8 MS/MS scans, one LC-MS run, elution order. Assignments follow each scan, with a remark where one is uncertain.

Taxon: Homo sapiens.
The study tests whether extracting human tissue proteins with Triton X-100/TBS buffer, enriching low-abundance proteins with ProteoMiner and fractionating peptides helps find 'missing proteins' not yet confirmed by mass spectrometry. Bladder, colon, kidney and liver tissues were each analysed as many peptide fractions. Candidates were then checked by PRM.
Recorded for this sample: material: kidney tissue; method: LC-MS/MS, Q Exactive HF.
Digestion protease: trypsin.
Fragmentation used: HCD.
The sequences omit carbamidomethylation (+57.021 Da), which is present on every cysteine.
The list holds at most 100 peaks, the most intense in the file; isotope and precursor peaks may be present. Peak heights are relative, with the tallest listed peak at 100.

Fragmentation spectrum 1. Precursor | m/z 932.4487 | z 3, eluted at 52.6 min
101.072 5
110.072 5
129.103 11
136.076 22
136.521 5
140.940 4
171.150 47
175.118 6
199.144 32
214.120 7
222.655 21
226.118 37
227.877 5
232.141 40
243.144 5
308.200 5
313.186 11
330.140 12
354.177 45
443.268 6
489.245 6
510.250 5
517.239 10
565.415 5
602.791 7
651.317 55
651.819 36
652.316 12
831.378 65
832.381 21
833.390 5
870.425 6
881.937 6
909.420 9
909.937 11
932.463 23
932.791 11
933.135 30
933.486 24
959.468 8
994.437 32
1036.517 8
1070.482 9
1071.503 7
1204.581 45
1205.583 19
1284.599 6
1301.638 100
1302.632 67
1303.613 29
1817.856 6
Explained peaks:
y1 +R 175.118
y2 +G 232.141
y7 831.378
y8 +Y 994.437
y10 +PI 1204.581
y10(2+) 602.791
y11 +P 1301.638
y11(2+) 651.317
y15 1817.856
y15(2+) 909.420
b2 +VV 199.144
b3 +N 313.186
y3-NH3 330.140
y11-NH3 1284.599
b9-H2O 959.468
a2 171.150
int. VN 214.120
int. QP 226.118
int. QPQ 354.177
int. PQQY 517.239
Imm-Q 101.072
Imm-H 110.072
Imm-Y 136.076
y11(2+) isotope 651.819
y11(2+) 2nd isotope 652.316
y7 isotope 832.381
y7 2nd isotope 833.390
y10 isotope 1205.583
y11 isotope 1302.632
Peptide: VVNSQYGTQPQQYPPIYPSHYDGR at M+1, probability 90%
Bond coverage: 9 of 23 | Taxon: Homo sapiens

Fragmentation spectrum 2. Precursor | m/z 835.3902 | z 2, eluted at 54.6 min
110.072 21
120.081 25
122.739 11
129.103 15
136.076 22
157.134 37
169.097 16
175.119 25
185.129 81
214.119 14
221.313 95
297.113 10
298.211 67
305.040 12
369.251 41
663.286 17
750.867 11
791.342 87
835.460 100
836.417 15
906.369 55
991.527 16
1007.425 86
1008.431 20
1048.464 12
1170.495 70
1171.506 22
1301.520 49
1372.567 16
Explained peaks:
y1 +R 175.119
y5 663.286
y6 +Q 791.342
y7 +N(deam) 906.369
y8 +T 1007.425
y9 +Y 1170.495
y10 +M 1301.520
y11 +A 1372.567
b2 +AL 185.129
b3 +L 298.211
b4 +A 369.251
a2 157.134
Imm-Y 136.076
y8 isotope 1008.431
y9 isotope 1171.506
Peptide: ALLAMYTN(deam)QAEQCR, probability 95%
Bond coverage: 9 of 13 | Taxon: Homo sapiens

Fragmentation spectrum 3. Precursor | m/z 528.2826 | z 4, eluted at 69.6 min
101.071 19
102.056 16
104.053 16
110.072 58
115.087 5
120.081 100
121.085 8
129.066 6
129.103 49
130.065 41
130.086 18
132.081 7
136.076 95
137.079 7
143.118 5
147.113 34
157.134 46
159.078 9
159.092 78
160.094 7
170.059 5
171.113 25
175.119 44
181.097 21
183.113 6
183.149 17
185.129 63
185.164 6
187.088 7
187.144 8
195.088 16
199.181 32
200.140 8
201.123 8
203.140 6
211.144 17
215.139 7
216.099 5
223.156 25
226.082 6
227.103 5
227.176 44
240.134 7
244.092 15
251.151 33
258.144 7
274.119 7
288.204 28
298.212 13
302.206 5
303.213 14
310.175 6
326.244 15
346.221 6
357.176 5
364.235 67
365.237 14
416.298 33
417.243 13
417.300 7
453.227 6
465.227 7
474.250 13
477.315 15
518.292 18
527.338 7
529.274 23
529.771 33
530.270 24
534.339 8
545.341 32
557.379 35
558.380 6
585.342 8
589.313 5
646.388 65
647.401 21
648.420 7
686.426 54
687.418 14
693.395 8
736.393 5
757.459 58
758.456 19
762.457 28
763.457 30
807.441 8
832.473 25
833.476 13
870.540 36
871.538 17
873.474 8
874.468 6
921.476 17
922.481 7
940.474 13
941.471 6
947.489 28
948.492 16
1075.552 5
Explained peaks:
y1 +K 147.113
y2 +R 303.213
y3 +I 416.298
y4 +E 545.341
y5 +T 646.388
y6 +W 832.473
y7 +D 947.489
y7(2+) 474.250
y8 +Q 1075.552
b2 +LL 227.176
b3 +H 364.235
b4 +I 477.315
b6 +TD 693.395
b7 +N 807.441
b8 +N 921.476
y1-H2O 129.103
y1-NH3 130.086
y3-NH3(2+) 200.140
b3-H2O 346.221
a2 199.181
int. LQD 357.176
Imm-Q 101.071
Imm-E 102.056
Imm-H 110.072
Imm-W 159.092
Imm-W isotope 160.094
b3 isotope 365.237
y3 isotope 417.300
y6 isotope 833.476
b8 isotope 922.481
y7 isotope 948.492
Peptide: LLHITDNNLQDWTEIRK at M+1, probability 90%
Bond coverage: 14 of 16 | Taxon: Homo sapiens

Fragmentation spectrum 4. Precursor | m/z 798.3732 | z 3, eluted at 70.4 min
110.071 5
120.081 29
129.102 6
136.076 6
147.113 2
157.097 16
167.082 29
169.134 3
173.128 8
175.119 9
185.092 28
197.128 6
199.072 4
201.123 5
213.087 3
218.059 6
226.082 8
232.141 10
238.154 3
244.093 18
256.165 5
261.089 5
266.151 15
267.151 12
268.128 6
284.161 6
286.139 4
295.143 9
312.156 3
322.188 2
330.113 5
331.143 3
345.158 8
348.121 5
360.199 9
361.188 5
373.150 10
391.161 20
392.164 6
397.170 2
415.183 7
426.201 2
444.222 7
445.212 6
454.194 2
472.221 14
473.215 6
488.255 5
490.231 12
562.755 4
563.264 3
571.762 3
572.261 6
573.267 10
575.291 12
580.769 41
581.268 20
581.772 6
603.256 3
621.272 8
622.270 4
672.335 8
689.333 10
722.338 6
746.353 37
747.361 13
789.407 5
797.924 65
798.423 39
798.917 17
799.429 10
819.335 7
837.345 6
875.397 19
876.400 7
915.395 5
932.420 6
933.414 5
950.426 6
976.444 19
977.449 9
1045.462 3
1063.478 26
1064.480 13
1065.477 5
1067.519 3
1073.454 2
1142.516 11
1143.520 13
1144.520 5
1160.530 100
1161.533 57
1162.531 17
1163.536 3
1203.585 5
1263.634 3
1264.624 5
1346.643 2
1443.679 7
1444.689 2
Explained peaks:
y1 +R 175.119
y2 +G 232.141
y3 +Q 360.199
y4 +Q 488.255
y5 +S 575.291
y6 +N 689.333
y7 +G 746.353
y8 +E 875.397
y9 +T 976.444
y10 +S 1063.478
y11 +P 1160.530
y11(2+) 580.769
y13 +SV 1346.643
y14 +P 1443.679
y14(2+) 722.338
b2 +EN 244.093
b3 +F 391.161
b4 +V 490.231
b5 +M 621.272
b7 +ES 837.345
b8 +L 950.426
y10-H2O 1045.462
y11-H2O 1142.516
y11-H2O(2+) 571.762
y11-NH3(2+) 572.261
b2-H2O 226.082
b3-H2O 373.150
b4-H2O 472.221
b5-H2O 603.256
b7-H2O 819.335
b8-H2O 932.420
int. PS-CO 157.097
int. PS-H2O 167.082
int. VP-CO 169.134
int. SL-CO 173.128
int. PS 185.092
int. VP 197.128
int. SL 201.123
int. ME 261.089
int. PSV-H2O 266.151
int. PST-H2O 268.128
int. PSV 284.161
int. PST 286.139
int. MES-H2O 330.113
int. MES 348.121
int. NFV 361.188
int. PSTE 415.183
Imm-F 120.081
b3 isotope 392.164
y11(2+) isotope 581.268
y11(2+) 2nd isotope 581.772
b5 isotope 622.270
y7 isotope 747.361
y8 isotope 876.400
y9 isotope 977.449
y10 isotope 1064.480
y10 2nd isotope 1065.477
y11-H2O isotope 1143.520
y11-H2O 2nd isotope 1144.520
y11 isotope 1161.533
y11 2nd isotope 1162.531
y11 3rd isotope 1163.536
y14 isotope 1444.689
Peptide: ENFVMESLPSVPSTEGNSQQGR, probability 99%
Bond coverage: 18 of 21 | Taxon: Homo sapiens

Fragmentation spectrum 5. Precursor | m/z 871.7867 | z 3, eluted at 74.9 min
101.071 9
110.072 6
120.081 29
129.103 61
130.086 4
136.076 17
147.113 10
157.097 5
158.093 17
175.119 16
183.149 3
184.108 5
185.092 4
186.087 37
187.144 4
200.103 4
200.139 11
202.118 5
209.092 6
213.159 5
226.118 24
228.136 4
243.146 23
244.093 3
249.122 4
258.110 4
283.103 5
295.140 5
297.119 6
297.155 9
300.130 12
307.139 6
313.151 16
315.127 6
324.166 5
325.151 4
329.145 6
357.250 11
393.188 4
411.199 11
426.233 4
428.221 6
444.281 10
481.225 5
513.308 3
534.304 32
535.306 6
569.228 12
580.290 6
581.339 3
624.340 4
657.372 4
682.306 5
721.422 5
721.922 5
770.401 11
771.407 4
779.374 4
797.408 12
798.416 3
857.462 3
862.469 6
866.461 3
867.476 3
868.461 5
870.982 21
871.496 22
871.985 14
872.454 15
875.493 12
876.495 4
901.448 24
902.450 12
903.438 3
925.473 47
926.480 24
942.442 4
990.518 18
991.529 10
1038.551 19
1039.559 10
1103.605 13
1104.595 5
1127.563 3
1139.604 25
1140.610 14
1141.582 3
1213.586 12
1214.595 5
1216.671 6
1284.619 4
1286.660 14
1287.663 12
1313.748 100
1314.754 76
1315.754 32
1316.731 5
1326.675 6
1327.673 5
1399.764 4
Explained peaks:
y1 +K 147.113
y3 +PL 357.250
y4 +S 444.281
y5 +H 581.339
y7 +SE 797.408
y8 +A 868.461
y9 +G 925.473
y10 +L 1038.551
y11 +T 1139.604
y12 +F 1286.660
y13 +L 1399.764
b2 +AK 200.139
b5 +LEA 513.308
b7 +QE 770.401
b8 +M 901.448
b11 +PSQ 1213.586
b12 +L 1326.675
y1-H2O 129.103
y1-NH3 130.086
y21-H2O(2+) 1141.582
b6-NH3 624.340
b14-NH3(2+) 779.374
int. PSQ-H2O 295.140
int. PSQ 313.151
int. EAQ 329.145
int. PSQL 426.233
Imm-Q 101.071
Imm-H 110.072
Imm-F 120.081
b7 isotope 771.407
y7 isotope 798.416
b8 isotope 902.450
y9 isotope 926.480
y10 isotope 1039.559
y11 isotope 1140.610
b11 isotope 1214.595
y12 isotope 1287.663
b12 isotope 1327.673
Peptide: AKLEAQEMPSQLFTLGASEHSPLK at M+1, probability 90%
Bond coverage: 15 of 23 | Taxon: Homo sapiens

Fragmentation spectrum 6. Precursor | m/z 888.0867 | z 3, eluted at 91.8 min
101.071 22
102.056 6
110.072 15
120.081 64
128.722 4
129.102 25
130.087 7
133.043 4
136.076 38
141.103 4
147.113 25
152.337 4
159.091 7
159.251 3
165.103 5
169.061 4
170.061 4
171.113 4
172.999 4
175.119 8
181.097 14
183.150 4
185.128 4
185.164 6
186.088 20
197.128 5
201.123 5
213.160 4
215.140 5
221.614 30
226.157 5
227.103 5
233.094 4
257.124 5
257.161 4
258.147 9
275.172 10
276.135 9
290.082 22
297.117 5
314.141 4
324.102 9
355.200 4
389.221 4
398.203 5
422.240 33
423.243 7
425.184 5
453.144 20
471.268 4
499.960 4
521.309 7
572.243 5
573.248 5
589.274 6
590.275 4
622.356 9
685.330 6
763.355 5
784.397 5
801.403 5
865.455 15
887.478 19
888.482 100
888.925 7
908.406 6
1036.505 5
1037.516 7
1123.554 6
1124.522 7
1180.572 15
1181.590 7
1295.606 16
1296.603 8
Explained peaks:
y1 +K 147.113
y2 +Q 275.172
y3 +F 422.240
y4 +V 521.309
y5 +T 622.356
y7 +GW 865.455
y10 +SGN 1123.554
y11 +G 1180.572
y12 +D 1295.606
b2 +AN 186.088
b5 +QQF 589.274
b9 1124.522
y1-H2O 129.102
y1-NH3 130.087
y2-H2O 257.161
y2-NH3 258.147
b2-NH3 169.061
b3-NH3 297.117
b4-NH3 425.184
b5-NH3 572.243
b6-NH3 685.330
b7-NH3 784.397
int. LV-CO 185.164
int. TV 201.123
int. LV 213.160
int. QQ 257.124
int. QF 276.135
int. CE 290.082
int. YC 324.102
int. QFL 389.221
int. YCE 453.144
Imm-Q 101.071
Imm-E 102.056
Imm-F 120.081
Imm-C(cam) 133.043
Imm-Y 136.076
Imm-W 159.091
y3 isotope 423.243
b5-NH3 isotope 573.248
b5 isotope 590.275
y12 isotope 1296.603
Peptide: ANQQFLVYCEIDGSGNGWTVFQK at M+1, probability 90%
Bond coverage: 12 of 22 | Taxon: Homo sapiens

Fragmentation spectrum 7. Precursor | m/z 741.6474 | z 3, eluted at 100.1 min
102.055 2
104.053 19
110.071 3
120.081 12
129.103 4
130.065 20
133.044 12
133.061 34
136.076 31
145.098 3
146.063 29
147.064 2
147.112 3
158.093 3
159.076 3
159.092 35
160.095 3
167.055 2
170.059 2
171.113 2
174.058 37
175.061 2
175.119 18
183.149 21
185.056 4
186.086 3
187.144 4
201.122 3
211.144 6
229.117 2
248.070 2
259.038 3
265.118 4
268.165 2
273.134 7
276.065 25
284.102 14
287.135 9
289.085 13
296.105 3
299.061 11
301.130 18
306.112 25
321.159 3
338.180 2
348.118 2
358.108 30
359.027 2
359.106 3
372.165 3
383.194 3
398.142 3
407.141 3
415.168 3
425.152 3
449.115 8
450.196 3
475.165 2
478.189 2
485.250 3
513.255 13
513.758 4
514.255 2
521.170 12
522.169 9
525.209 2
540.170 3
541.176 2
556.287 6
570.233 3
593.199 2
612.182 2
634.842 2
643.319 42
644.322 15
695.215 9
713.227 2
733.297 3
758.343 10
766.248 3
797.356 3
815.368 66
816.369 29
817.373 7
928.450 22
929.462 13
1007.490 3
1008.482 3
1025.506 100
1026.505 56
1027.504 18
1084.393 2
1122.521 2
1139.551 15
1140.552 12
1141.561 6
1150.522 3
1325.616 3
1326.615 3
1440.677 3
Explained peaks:
y1 +R 175.119
y2 +Y 338.180
y3 +F 485.250
y4 +A 556.287
y5 +S 643.319
y6 +D 758.343
y7 +G 815.368
y8 +L 928.450
y9 +P 1025.506
y9(2+) 513.255
y10 +N 1139.551
y11 +W 1325.616
b1 +(ac)-M 174.058
b2 +D 289.085
b3 +C 449.115
b4 +Y 612.182
b5 +T 713.227
b8 +ANW 1084.393
y1-NH3 158.093
y2-NH3 321.159
y7-H2O 797.356
y9-H2O 1007.490
y9-NH3 1008.482
y10-NH3 1122.521
b5-H2O 695.215
b6-H2O 766.248
a1 146.063
int. SA 159.076
int. LG 171.113
int. PL-CO 183.149
int. AN 186.086
int. PL 211.144
int. DC-CO 248.070
int. YT 265.118
int. PLG 268.165
int. NW-CO 273.134
int. DC 276.065
int. TAN 287.135
int. NW 301.130
int. ANW 372.165
int. PLGD 383.194
int. YTAN 450.196
Imm-M 104.053
Imm-F 120.081
Imm-C(cam) 133.044
Imm-Y 136.076
Imm-W 159.092
Imm-W isotope 160.095
b1 isotope 175.061
y9(2+) isotope 513.758
y9(2+) 2nd isotope 514.255
y5 isotope 644.322
y7 isotope 816.369
y7 2nd isotope 817.373
y9 isotope 1026.505
y9 2nd isotope 1027.504
y10 isotope 1140.552
y10 2nd isotope 1141.561
y11 isotope 1326.615
Peptide: (ac)-MDCYTANWNPLGDSAFYR, probability 99%
Bond coverage: 16 of 17 | Taxon: Homo sapiens

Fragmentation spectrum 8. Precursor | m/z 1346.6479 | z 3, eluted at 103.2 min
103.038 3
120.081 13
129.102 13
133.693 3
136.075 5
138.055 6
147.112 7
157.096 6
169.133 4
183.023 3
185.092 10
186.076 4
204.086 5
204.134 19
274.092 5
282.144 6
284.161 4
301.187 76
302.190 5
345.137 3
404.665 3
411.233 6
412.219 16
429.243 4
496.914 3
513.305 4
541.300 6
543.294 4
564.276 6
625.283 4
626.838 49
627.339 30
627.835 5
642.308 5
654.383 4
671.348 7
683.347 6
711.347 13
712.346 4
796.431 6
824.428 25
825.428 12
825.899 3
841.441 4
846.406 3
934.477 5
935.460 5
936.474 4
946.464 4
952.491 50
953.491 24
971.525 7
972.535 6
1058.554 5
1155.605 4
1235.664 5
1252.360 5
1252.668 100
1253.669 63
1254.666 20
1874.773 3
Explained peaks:
y1 +K 147.112
y2 +G 204.134
y3 +P 301.187
y4 +Q 429.243
y9 971.525
y10 +S 1058.554
y12 +PP 1252.668
y12(2+) 626.838
b2 +SP 185.092
b3 +V 284.161
b6 +SGI 541.300
b7 +L 654.383
y1-H2O 129.102
y4-H2O 411.233
y4-NH3 412.219
a2 157.096
a6 513.305
int. PPS 282.144
int. TNE 345.137
int. PANFI 543.294
int. PPSPAN 564.276
int. PSITNE 642.308
int. PANFIQ 671.348
Imm-F 120.081
y3 isotope 302.190
y12(2+) isotope 627.339
y12(2+) 2nd isotope 627.835
y9 isotope 972.535
y12 isotope 1253.669
y12 2nd isotope 1254.666
Peptide: SPVSGILFNNEMDDFSSPSITNEFGVPPSPANFIQPGK at M+1, probability 80%